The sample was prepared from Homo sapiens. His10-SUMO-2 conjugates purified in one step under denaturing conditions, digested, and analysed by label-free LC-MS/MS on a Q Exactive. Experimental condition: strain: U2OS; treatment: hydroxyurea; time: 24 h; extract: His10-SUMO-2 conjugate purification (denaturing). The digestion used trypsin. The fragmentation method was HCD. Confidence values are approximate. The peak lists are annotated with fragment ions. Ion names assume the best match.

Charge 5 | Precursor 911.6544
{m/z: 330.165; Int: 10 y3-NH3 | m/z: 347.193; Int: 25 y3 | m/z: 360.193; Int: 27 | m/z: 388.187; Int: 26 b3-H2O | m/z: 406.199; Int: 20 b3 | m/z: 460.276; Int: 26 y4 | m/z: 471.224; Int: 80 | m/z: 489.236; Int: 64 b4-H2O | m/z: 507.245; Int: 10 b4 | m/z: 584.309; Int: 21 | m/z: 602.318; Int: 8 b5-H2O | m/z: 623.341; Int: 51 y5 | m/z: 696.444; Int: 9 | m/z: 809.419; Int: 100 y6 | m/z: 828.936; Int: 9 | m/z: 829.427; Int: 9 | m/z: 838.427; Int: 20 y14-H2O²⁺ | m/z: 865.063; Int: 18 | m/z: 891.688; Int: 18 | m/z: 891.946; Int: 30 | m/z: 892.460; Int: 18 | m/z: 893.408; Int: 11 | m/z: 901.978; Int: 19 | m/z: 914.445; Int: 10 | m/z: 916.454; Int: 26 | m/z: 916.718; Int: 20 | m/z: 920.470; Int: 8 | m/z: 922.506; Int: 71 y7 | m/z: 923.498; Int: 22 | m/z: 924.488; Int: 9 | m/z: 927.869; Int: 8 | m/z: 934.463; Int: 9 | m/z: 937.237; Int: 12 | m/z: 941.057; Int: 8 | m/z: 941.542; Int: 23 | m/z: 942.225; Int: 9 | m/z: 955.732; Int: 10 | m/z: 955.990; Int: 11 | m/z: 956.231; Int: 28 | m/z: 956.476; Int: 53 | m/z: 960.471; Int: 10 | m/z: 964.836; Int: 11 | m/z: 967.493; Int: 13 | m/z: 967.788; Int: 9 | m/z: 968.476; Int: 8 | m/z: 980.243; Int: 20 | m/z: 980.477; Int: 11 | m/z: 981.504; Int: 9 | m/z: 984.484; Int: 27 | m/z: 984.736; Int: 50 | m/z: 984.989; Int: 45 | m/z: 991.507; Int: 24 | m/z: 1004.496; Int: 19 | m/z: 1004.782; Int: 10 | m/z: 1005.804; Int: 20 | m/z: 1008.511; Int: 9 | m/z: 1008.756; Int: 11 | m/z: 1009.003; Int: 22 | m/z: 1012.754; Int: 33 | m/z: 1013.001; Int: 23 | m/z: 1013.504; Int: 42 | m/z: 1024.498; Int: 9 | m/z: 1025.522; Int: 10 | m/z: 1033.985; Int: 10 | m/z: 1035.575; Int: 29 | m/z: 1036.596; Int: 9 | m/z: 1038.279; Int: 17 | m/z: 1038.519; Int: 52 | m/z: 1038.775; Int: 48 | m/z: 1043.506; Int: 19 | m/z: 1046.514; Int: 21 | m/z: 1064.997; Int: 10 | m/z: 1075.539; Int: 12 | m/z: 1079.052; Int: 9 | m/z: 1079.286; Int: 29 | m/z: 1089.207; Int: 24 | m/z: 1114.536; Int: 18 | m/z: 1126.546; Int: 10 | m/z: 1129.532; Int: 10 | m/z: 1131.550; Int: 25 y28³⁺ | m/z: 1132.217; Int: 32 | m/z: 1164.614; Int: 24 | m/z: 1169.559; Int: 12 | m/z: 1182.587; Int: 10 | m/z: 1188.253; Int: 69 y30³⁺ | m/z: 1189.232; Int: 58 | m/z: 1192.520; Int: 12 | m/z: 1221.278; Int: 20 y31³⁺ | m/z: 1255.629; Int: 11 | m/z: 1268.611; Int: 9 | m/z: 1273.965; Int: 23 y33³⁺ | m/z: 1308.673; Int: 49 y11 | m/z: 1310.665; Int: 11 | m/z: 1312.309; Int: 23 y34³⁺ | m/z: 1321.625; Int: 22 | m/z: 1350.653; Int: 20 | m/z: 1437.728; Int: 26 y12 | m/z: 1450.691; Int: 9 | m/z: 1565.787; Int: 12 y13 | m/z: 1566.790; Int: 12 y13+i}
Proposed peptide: ELYTLDGTVGIEC(+57.02)PDYRGNRLSTHLQQEGSELLWYLAEK
Estimated probability: 90%
Modified residues: carbamidomethylation on C13
Theoretical neutral mass: 4553.2173 Da
Mass error: +4.0 ppm
Bond coverage: 15 of 38
Organism: Homo sapiens